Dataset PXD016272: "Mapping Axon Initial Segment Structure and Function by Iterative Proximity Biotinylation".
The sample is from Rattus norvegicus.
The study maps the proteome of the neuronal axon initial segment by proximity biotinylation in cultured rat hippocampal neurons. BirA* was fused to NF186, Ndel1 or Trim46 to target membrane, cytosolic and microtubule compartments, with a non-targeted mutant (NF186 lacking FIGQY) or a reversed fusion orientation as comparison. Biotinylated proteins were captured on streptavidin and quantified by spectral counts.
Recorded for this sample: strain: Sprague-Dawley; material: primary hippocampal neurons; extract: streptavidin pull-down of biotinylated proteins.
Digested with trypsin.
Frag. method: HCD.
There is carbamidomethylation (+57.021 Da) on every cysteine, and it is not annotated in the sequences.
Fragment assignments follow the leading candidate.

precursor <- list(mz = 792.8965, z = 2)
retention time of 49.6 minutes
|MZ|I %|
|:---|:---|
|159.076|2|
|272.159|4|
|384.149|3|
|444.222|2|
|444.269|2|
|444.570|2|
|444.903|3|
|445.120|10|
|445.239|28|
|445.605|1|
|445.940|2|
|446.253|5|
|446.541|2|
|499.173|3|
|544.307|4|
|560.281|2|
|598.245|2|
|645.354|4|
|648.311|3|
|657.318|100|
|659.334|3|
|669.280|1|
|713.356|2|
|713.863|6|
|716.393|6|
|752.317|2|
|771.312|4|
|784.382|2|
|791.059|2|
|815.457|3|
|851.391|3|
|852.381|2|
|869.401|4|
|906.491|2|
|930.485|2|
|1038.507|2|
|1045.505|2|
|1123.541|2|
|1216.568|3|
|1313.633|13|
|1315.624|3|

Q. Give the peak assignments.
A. {"y5": 445.239, "y6": 544.307, "y7": 645.354, "y8": 716.393, "y9": 815.457, "y10": 930.485, "y11": 1045.505, "y13": 1216.568, "y14": 1313.633, "y14++": 657.318, "y15++": 713.863, "b2": 159.076, "b3": 272.159, "b9": 869.401, "y14-H2O++": 648.311, "b8-H2O": 752.317, "b9-H2O": 851.391, "b9-NH3": 852.381, "parent-NH3++": 784.382, "internal-PGND": 384.149, "internal-PGNDD": 499.173, "internal-PGNDDV": 598.245}

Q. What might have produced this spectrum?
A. {"TGLPGNDDVATVPSGGK": "99%"}

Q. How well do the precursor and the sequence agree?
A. Error in ppm: -0.4 (calculated m/z 792.8968).

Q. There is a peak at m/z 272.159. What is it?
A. The annotation at m/z 272.159 is b3, which stands for the first 3 residues (TGL), charge 1+.

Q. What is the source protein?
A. Teneurin-2 (Tenm2, Q9R1K2), residues 420 to 436.

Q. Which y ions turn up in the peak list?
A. y5, y6, y7, y8, y9, y10, y11, y13, y14 and y15.